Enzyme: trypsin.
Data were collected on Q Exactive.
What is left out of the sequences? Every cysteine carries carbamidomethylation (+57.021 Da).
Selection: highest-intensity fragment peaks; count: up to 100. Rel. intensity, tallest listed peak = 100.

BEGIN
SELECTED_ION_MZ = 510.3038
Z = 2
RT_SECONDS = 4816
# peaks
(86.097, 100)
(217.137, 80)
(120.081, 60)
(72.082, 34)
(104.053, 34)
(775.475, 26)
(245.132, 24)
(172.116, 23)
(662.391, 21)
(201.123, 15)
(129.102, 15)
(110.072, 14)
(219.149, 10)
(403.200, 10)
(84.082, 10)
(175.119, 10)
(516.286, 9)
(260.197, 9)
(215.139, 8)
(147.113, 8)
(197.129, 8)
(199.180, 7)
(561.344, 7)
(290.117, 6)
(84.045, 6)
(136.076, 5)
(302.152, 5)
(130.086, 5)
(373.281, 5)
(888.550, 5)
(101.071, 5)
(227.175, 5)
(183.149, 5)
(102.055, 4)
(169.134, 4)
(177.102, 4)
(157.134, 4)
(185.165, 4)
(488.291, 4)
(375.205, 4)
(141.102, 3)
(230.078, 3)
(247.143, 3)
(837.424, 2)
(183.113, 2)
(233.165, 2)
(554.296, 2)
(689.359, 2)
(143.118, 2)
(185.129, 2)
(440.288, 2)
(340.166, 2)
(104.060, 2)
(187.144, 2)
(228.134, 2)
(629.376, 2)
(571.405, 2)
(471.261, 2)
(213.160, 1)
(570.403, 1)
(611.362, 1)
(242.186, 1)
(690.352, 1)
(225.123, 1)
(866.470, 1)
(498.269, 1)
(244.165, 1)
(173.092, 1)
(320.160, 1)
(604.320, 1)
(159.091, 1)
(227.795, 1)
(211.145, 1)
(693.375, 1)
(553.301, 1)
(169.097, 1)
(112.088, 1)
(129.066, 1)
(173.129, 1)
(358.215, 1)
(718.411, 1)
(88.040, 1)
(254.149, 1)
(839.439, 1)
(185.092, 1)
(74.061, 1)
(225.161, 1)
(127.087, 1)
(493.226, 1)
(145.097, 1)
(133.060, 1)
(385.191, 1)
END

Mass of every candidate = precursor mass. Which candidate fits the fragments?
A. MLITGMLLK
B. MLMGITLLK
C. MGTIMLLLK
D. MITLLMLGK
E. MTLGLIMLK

Answer: A, MLITGMLLK.

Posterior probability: 0.99
Interpreted peaks:
- 147.113: y1
- 260.197: y2
- 373.281: y3
- 561.344: y5
- 662.391: y6
- 775.475: y7
- 245.132: b2
- 358.215: b3
- 516.286: b5
- 129.102: y1-H2O
- 130.086: y1-NH3
- 242.186: y2-H2O
- 217.137: a2
- 488.291: a5
- 187.144: internal IT-CO
- 197.129: internal IT-H2O
- 199.180: internal LI-CO
- 215.139: internal IT
- 227.175: internal LI
- 290.117: internal TGM
- 302.152: internal GML
- 403.200: internal ITGM
- 74.061: imm. T
- 84.082: imm. K-NH3
- 86.097: imm. L/I
- 104.053: imm. M